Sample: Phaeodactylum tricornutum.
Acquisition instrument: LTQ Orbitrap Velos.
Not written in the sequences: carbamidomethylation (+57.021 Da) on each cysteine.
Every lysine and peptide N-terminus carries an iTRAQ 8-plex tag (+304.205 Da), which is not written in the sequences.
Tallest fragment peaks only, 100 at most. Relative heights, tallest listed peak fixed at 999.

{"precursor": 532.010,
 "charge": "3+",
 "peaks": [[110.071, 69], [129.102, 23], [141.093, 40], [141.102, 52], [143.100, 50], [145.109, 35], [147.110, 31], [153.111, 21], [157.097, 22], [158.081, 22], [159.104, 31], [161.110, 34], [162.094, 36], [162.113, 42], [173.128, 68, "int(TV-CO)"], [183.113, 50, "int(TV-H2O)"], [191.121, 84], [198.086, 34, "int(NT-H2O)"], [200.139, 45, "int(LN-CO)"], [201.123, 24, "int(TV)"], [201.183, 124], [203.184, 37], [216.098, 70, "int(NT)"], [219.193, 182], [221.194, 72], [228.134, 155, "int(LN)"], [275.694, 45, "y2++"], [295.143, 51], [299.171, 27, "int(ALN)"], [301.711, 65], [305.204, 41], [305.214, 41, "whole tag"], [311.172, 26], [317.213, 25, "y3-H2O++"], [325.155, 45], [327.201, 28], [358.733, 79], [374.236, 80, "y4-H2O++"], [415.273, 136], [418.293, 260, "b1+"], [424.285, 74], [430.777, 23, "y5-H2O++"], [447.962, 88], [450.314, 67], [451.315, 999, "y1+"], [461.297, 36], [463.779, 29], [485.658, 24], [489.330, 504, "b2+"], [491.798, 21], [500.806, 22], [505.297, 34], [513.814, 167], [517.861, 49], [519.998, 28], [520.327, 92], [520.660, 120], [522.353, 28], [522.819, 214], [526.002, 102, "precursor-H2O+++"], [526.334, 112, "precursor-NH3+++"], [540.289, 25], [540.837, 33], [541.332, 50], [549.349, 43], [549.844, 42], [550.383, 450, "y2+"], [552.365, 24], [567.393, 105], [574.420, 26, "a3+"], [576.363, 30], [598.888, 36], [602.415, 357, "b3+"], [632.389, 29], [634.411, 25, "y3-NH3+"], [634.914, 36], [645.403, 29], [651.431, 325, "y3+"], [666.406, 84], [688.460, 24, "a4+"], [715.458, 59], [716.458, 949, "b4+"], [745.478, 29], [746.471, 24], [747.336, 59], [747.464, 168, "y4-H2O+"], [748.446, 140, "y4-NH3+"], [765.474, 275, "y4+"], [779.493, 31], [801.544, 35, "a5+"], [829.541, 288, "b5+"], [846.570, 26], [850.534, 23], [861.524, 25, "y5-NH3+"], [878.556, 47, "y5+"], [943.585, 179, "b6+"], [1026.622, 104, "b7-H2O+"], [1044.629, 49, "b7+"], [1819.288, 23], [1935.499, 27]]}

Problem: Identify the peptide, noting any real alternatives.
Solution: LALNLNTVK
Estimated probability: 99%

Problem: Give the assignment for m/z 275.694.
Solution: The m/z 275.694 peak is y2++, meaning the last 2 residues (VK), charge 2+.

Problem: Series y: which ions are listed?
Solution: y1, y2, y3, y4 and y5.

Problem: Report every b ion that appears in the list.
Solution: b1, b2, b3, b4, b5, b6 and b7.